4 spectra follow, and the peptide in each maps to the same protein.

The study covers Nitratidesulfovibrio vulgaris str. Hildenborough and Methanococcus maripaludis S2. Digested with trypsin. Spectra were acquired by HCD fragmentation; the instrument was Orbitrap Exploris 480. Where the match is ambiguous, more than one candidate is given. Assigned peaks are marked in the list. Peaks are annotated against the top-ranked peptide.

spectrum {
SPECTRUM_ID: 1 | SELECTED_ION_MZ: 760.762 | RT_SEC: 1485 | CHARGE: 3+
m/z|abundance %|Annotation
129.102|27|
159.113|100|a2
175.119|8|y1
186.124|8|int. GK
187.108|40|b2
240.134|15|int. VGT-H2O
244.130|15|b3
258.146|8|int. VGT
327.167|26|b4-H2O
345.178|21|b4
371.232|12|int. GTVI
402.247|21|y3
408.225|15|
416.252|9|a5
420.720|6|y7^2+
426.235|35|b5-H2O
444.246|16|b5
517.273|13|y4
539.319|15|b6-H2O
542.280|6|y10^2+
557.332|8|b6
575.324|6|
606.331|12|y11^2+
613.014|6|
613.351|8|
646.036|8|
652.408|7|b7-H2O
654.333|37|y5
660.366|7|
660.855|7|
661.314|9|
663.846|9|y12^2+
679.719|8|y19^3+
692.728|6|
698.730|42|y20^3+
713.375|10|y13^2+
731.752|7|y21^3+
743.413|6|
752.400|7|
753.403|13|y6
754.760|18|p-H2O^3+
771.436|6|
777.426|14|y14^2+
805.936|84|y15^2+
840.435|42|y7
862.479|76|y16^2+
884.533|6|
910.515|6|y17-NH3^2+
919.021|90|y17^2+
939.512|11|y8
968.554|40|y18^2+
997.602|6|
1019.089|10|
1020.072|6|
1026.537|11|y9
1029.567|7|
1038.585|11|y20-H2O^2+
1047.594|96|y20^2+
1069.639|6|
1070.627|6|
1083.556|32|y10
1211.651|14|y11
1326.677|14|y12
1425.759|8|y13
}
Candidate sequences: {"SVGTVILGKVDKGSVSVHDNLR": "confident, 99%"}

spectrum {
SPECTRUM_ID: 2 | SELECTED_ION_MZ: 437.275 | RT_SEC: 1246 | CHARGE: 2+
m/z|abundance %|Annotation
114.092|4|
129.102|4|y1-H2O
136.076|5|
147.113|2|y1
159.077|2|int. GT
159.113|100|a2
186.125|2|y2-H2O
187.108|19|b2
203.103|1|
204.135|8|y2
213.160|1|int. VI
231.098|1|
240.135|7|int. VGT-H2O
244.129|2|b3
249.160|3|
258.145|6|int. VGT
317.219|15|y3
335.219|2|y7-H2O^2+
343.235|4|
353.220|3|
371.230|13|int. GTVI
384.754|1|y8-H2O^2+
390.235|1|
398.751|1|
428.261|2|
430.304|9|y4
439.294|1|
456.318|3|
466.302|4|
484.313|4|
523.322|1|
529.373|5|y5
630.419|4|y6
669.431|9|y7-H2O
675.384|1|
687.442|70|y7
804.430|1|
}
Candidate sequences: {"SVGTVILGK": "confident, 99%"}

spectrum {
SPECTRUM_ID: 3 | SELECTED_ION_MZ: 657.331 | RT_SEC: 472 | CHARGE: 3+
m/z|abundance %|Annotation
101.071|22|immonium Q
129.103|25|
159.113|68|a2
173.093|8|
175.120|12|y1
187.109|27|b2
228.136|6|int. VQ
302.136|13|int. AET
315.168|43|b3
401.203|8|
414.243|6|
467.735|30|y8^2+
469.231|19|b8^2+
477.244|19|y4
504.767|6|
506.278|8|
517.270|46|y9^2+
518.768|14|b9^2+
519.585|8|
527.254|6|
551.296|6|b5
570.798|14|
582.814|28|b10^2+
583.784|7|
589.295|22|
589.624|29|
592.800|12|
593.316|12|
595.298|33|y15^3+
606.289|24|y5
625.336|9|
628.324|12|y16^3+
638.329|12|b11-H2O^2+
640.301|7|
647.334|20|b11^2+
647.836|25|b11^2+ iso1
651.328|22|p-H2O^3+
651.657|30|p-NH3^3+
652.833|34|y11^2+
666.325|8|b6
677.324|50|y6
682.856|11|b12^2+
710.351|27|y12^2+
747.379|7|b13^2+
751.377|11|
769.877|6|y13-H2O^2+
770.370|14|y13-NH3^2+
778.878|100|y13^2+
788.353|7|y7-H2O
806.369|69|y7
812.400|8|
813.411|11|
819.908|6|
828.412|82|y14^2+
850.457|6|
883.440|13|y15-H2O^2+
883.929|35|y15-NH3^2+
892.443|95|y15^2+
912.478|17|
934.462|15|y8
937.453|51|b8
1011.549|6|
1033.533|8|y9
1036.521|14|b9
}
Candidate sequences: {"SVQVHDRDVKEAETNSR": "confident, 99%"}

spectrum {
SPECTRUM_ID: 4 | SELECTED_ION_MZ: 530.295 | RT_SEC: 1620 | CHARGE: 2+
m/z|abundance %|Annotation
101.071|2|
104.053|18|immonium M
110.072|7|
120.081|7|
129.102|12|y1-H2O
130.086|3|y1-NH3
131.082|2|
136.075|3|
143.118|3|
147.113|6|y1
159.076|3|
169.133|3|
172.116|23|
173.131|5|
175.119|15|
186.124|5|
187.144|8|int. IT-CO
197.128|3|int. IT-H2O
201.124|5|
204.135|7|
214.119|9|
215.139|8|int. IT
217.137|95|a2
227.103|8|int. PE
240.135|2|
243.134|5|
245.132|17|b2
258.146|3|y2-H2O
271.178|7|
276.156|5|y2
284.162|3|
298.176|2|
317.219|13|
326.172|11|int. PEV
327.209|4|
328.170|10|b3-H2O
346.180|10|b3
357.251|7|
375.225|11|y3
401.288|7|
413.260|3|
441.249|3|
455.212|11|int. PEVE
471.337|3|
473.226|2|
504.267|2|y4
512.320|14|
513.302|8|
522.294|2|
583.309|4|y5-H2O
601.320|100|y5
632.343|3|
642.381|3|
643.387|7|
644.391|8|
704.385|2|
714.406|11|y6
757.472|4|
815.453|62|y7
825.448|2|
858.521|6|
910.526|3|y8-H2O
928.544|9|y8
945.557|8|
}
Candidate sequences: {"MITIPEVEK": "confident, 99%"}

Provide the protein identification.
Elongation factor Tu, domain 2 (MMP0738, Q6LZ91, Methanococcus maripaludis).

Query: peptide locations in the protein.
MITIPEVEK (130-138), SVGTVILGK (155-163), SVGTVILGKVDKGSVSVHDNLR (155-176), SVQVHDRDVKEAETNSR (188-204).

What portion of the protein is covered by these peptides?
48 of its 309 residues (16%).